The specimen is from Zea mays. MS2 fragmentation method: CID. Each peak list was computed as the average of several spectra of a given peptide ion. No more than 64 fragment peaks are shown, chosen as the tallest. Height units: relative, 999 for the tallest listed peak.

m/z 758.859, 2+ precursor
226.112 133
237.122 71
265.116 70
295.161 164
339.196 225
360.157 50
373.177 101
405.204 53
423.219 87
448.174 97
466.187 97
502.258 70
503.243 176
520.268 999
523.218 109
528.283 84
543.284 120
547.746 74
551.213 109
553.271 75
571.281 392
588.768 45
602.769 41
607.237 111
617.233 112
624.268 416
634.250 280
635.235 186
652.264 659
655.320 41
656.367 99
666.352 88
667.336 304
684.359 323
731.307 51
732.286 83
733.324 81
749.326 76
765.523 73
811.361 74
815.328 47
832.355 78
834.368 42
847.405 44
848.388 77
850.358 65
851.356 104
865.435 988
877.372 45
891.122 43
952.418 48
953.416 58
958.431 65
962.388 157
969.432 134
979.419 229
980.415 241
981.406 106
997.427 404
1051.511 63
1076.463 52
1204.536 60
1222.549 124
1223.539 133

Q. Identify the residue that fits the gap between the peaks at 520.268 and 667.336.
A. The spacing of 147.068 matches phenylalanine (F), whose residue mass is 147.068.

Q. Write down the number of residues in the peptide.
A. Peptide length = 12 residues.

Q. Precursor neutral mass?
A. 1515.703 Da, from (m/z − 1.00728) × 2.

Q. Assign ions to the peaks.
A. 295.161 y_2 +LY, 423.219 y_3 +Q, 520.268 y_4 +P, 667.336 y_5 +F, 865.435 y_7 +PT, 1051.511 y_8 +W, 265.116 b_2 +TY, 466.187 b_4 +SN, 652.264 b_5 +W, 850.358 b_7 +PT, 997.427 b_8 +F, 405.204 y_3-H2O, 502.258 y_4-H2O, 503.243 y_4-NH3, 448.174 b_4-H2O, 634.250 b_5-H2O, 635.235 b_5-NH3, 731.307 b_6-H2O, 732.286 b_6-NH3, 832.355 b_7-H2O, 979.419 b_8-H2O, 1076.463 b_9-H2O, 1204.536 b_10-H2O, 237.122 a_2, 624.268 a_5, 969.432 a_8, 226.112 int. PQ, 339.196 int. PQL, 373.177 int. FPQ, 551.213 int. YSNW, 571.281 int. PTFPQ, 684.359 int. PTFPQL, 980.415 b_8-H2O isotope, 981.406 b_8-H2O 2nd isotope

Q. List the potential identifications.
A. TYSNWPTFPQLY
How sure: confident, 99%

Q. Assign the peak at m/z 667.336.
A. At m/z 667.336: y_5, corresponding to the last 5 residues (FPQLY), charge 1+.

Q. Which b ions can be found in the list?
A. b2, b4, b5, b7 and b8.

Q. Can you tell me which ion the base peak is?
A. At m/z 520.268 the ion is y_4, which denotes the last 4 residues (PQLY), charge 1+.